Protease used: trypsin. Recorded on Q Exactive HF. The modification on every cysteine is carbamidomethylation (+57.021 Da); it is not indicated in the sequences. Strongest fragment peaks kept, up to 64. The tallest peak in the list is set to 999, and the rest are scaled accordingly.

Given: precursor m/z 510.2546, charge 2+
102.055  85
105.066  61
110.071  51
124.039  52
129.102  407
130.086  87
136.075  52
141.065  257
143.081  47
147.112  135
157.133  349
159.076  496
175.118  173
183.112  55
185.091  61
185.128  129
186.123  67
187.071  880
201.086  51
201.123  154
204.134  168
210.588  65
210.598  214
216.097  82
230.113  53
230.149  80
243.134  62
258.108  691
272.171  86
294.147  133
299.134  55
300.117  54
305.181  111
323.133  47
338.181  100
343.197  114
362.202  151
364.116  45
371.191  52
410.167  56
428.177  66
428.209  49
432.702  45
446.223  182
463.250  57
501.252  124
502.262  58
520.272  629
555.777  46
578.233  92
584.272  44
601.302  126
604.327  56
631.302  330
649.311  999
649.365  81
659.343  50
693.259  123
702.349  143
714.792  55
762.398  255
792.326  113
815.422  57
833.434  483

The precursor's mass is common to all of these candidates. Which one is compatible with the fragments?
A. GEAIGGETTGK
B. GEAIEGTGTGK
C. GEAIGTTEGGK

GEAIEGTGTGK, labeled B. Looking at matched b and y ions, we get 10 for A, 12 for B and 9 for C.

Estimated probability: 99%
Matched peaks: y7 = 649.311, b2 = 187.071, b3 = 258.108, y6 = 520.272, a2 = 159.076, y9 = 833.434, y1-H2O = 129.102, internal AI-CO = 157.133, y7-H2O = 631.302, y8 = 762.398, y5-NH3 = 446.223, y2 = 204.134, y4 = 362.202, y1 = 147.112, internal AI = 185.128, prec-H2O++ = 501.252, a4 = 343.197, y3 = 305.181, y1-NH3 = 130.086, Imm-E = 102.055, internal GTG = 216.097, y2-H2O = 186.123, internal IE = 243.134, y6-H2O = 502.262, y9-H2O = 815.422, y5 = 463.250, a3 = 230.113, b4 = 371.191, internal EA = 201.086